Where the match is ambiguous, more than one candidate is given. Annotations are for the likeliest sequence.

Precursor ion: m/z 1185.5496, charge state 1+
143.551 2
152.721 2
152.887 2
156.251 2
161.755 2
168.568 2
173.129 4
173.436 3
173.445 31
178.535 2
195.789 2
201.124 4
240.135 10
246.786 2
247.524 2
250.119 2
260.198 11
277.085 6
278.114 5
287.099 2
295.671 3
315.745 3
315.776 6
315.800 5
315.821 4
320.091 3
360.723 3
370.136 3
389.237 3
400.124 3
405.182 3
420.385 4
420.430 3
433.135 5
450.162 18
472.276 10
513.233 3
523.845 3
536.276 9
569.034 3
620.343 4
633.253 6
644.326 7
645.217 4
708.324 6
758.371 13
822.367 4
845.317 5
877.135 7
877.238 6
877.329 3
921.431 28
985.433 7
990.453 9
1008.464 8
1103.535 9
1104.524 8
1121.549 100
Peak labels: 260.20 (y_2 +KI) | 389.24 (y_3 +E) | 536.28 (y_4 +M(ox)) | 708.32 (y_6 +GD) | 822.37 (y_7 +N) | 985.43 (y_8 +Y) | 201.12 (b_2 +SI) | 472.28 (y_4-CH4SO) | 644.33 (y_6-CH4SO) | 758.37 (y_7-CH4SO) | 921.43 (y_8-CH4SO) | 633.25 (b_6-NH3) | 990.45 (b_9-CH4SO) | 173.13 (a_2) | 1121.55 (precursor-CH4SO)
Plausible peptides: {"SIYNGDM(ox)EKI": 0.90}
Modified residues: oxidation on M7; Elemental formula: C50H80N12O19S; Theoretical neutral mass: 1184.5383 Da; Precursor mass error: +3.4 ppm; Intensity explained: 52%; Bond coverage: 6 of 9; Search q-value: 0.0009; Taxon: Homo sapiens; Order taken from the database: S1-I2, G5-D6, K9-I10

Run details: The biological material was derived from Homo sapiens. No protease was used to prepare these peptides. Instrument of acquisition: Orbitrap Fusion.